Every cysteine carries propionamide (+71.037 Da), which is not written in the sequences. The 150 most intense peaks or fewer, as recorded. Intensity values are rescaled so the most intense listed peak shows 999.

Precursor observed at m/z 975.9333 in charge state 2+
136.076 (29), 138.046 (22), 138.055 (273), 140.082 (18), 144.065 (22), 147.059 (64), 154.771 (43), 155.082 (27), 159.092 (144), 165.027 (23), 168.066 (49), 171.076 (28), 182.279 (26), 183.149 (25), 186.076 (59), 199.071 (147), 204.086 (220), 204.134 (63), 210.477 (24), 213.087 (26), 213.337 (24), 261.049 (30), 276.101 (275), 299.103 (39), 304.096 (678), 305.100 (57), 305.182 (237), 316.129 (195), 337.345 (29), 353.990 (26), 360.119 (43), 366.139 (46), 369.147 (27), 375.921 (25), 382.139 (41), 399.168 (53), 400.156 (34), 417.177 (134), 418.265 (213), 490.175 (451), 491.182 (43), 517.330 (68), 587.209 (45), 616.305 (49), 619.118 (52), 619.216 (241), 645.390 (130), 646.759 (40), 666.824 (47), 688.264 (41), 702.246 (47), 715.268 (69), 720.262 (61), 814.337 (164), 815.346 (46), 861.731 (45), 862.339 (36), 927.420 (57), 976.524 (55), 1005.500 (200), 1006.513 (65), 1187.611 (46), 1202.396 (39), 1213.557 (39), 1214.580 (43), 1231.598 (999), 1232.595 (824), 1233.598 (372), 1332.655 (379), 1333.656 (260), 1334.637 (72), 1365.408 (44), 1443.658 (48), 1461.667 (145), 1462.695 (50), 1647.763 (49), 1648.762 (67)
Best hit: CEWETPEGCEQVLTGK
Confidence: 0.99
Chemical formula: C82H127N21O30S2
Theoretical neutral mass: 1949.8499 Da
Precursor mass error: +1.1 ppm
Protein match: C4b-binding protein alpha chain (C4BPA, P04003)
Precursor neutral mass: 1949.852 Da
Stretches of unproven order: C1-E2, P6-E7, G8-E10, G15-K16
Peak labels: 147.059 [a1+], 159.092 [Imm-W], 204.134 [y2+], 276.101 [a2+], 304.096 [b2+], 305.100 [b2+ M+1], 305.182 [y3+], 316.129 [internal-EW], 399.168 [internal-WET-H2O], 417.177 [internal-WET], 418.265 [y4+], 490.175 [b3+], 491.182 [b3+ M+1], 517.330 [y5+], 587.209 [internal-PEGCE], 616.305 [y11++], 619.216 [b4+], 645.390 [y6+], 666.824 [y12++], 702.246 [b5-H2O+], 715.268 [internal-PEGCEQ], 720.262 [b5+], 1005.500 [y9+], 1214.580 [y11-NH3+], 1231.598 [y11+], 1232.595 [y11+ M+1], 1233.598 [y11+ M+2], 1332.655 [y12+], 1333.656 [y12+ M+1], 1443.658 [y13-H2O+], 1461.667 [y13+], 1647.763 [y14+], 1648.762 [y14+ M+1]

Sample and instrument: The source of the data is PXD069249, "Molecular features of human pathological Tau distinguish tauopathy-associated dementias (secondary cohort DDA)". This sample is of Homo sapiens origin. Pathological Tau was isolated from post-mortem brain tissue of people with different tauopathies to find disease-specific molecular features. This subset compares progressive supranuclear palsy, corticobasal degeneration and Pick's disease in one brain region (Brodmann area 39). Recorded for this sample: material: brain tissue, Brodmann area 39; extract: sarkosyl-insoluble fraction; clinical group: progressive supranuclear palsy. Peptides were generated by digestion with trypsin. Instrument = Q Exactive HF; fragmentation = HCD.